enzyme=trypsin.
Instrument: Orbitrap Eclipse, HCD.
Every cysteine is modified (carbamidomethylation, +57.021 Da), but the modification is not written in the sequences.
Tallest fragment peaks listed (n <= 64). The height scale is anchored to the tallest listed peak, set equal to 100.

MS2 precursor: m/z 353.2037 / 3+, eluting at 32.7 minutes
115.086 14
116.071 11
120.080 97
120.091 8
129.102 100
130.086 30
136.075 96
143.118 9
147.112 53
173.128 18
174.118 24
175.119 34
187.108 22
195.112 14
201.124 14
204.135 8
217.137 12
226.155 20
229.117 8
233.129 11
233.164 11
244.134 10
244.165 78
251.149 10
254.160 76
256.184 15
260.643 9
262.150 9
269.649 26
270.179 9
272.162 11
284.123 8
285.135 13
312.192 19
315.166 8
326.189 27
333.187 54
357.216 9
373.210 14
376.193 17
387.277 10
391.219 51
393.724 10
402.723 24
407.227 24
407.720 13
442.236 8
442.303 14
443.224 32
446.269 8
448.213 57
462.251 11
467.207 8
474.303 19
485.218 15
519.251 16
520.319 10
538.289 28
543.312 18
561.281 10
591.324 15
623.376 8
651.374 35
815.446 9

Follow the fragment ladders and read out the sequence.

The precursor's neutral mass is 1056.589 Da, given m/z 353.2037 and charge 3+.

y series read C-terminus first; origin at water plus a proton (19.018):
y1 147.112: +128.094 = K
y2 244.165: +97.053 = P
y3 407.227: +163.062 = Y
From the last y ion up to MH+: 650.37 = a gap (residues unknown)

For the b series, read from the N-terminus and start from a proton (1.007):
b2 254.160: +253.153 = a gap that may be P + R (this step gives no order)
b3 391.219: +137.059 = H
b4 538.289: +147.070 = F
b5 651.374: +113.085 = L/I
Delta (MH+ - H2O - last b): 388.21 = a gap (residues unknown)

Putting the steps together: (253.153 Da)HFLYPK. This is not a full sequence. Any L could be I.

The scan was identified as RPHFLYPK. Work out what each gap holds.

253.153: RP, 253.154 by calculation
Its calculated mass is 1056.587 Da, and the precursor gives 1056.589.

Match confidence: very strong
Fragment matches: 129.102 y1-H2O, 120.080 imm(F), 136.075 imm(Y), 244.165 y2, 254.160 b2, 147.112 y1, 391.219 b3, 651.374 b5, 130.086 y1-NH3, 538.289 b4, 326.189 b5++, 269.649 b4++, 407.227 y3, 402.723 y6++, 187.108 b3-H2O++, 226.155 y2-H2O, 373.210 b3-H2O, 407.720 b6++, 285.135 int HF, 561.281 int HFLY, 260.643 b4-H2O++, 623.376 a5